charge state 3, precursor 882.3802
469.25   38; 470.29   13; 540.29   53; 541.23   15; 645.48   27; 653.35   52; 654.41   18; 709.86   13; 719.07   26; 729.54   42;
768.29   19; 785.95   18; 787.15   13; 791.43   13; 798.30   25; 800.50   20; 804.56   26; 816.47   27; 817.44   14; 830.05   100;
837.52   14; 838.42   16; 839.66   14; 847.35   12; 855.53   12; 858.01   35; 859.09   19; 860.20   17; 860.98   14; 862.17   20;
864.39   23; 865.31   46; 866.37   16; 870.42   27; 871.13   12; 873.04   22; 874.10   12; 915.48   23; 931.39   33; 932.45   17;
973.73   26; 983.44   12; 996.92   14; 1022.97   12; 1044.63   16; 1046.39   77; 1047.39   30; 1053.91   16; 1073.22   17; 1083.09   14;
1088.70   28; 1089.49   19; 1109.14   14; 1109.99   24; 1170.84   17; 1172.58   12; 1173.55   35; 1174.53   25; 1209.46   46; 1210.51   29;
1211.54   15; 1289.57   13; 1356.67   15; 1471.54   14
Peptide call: WLKPTGDC[Carbamidomethyl]DTDFYDDYLAYMR - confident
Calculated mass: 2644.1250 Da
Mass error: -2.4 ppm
Explained intensity: 50%
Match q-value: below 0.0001
Species: Magallana gigas
Precursor neutral mass: 2644.119 Da
Order not fixed by the main ion series: W1-L2, K3-T10, M20-R21
Fragment ions: y3 (469.25), y4 (540.29), y5 (653.35), y6 (816.47), y7 (931.39), y8 (1046.39), y9 (1209.46), y10 (1356.67), y11 (1471.54), y19^2 (1173.55), b11 (1289.57), b11^2 (645.48), b12^2 (719.07), b13^2 (800.50), b14^2 (858.01), b16^2 (996.92), b17^2 (1053.91), b19^2 (1170.84), b12-H2O^2 (709.86), b13-H2O^2 (791.43), b17-H2O^2 (1044.63), b15^2 or y14-H2O^2 (915.48), y3 13C (470.29), y4 13C (541.23), y5 13C (654.41), y6 13C (817.44), y7 13C (932.45), y8 13C (1047.39), y9 13C (1210.51)

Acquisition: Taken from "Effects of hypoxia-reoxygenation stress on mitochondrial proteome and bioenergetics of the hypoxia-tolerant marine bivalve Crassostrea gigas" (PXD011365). Derived from Magallana gigas. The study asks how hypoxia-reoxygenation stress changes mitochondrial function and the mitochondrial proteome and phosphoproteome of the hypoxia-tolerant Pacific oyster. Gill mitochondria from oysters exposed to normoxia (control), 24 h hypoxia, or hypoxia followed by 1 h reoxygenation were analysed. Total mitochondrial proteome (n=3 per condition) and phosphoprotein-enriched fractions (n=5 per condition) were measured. The protein sample was treated with trypsin for digestion. Low-resolution MS/MS; allow 0.5 m/z on fragment masses.